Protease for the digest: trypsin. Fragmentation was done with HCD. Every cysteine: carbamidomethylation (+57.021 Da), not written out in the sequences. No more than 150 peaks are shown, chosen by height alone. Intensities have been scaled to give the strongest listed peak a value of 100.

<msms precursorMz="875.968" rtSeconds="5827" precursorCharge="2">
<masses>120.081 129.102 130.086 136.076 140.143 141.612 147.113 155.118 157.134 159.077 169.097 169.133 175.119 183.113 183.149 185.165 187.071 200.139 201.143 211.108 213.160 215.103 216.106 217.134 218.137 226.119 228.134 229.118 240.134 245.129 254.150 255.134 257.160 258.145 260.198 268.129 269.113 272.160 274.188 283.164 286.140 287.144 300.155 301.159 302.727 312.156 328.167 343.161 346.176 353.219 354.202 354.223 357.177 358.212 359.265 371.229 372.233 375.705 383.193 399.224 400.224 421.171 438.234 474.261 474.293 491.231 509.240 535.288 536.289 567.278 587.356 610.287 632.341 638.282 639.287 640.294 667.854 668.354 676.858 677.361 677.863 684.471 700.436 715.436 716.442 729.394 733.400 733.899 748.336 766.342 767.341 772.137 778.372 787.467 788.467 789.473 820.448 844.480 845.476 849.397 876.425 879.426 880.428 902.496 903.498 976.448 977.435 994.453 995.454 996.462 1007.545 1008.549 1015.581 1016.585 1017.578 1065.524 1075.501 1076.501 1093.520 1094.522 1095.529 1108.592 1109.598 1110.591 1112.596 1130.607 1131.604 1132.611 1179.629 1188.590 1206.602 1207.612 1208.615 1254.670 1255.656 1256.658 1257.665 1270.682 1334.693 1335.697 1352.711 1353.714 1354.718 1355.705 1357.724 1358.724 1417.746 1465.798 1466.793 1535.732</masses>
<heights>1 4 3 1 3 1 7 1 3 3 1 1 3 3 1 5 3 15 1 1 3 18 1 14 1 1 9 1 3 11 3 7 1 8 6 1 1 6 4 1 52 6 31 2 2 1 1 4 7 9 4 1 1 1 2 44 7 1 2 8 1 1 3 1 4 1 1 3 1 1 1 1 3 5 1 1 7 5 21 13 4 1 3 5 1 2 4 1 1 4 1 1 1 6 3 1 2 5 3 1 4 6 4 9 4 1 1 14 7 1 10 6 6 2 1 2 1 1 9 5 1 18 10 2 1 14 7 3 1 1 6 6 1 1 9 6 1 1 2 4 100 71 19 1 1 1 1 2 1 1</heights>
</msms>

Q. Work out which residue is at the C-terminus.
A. Lysine, i.e. K.

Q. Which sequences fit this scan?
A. VN(deam)AIPFTYEQLDVLK
Confidence: 99%
Alternatives: -

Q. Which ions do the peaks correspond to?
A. imm(F) (120.081), y1-H2O (129.102), y1-NH3 (130.086), imm(Y) (136.076), y1 (147.113), N(deam)A-CO internal (159.077), VL-CO internal (185.165), N(deam)A internal (187.071), VL internal (213.160), b2 (215.103), b2+i (216.106), PF-CO internal (217.134), PF-CO internal+i (218.137), LD internal (229.118), PF internal (245.129), a3 (258.145), y2 (260.198), b3-H2O (268.129), b3-NH3 (269.113), b3 (286.140), b3+i (287.144), N(deam)AI internal (300.155), N(deam)AI internal+i (301.159), PFT-H2O internal (328.167), PFT internal (346.176), QLD internal (357.177), IPF internal (358.212), y3 (359.265), a4 (371.229), a4+i (372.233), b4 (399.224), b4+i (400.224), YEQ internal (421.171), y4 (474.293), PFTY internal (509.240), PFTYE internal (638.282), PFTYE internal+i (639.287), PFTYE internal+2i (640.294), y11-H2O²⁺ (667.854), y11-H2O²⁺+i (668.354), y11²⁺ (676.858), y11²⁺+i (677.361), y11²⁺+2i (677.863), y6 (715.436), y6+i (716.442), y12²⁺ (733.400), y12²⁺+i (733.899), PFTYEQ internal (766.342), PFTYEQ internal+i (767.341), y7 (844.480), y7+i (845.476), y8 (1007.545), y8+i (1008.549), y9 (1108.592), y9+i (1109.598), y10 (1255.656), y10+i (1256.658), y10+2i (1257.665), y11-H2O (1334.693), y11 (1352.711), y11+i (1353.714), y11+2i (1354.718), y12 (1465.798), y12+i (1466.793)

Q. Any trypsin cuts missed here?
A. Missed sites: 0.

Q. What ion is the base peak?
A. m/z 1352.711 is identified as y11, representing the last 11 residues (PFTYEQLDVLK), charge 1+.

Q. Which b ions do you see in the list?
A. b2, b3 and b4.

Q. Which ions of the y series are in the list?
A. y1, y2, y3, y4, y6, y7, y8, y9, y10, y11 and y12.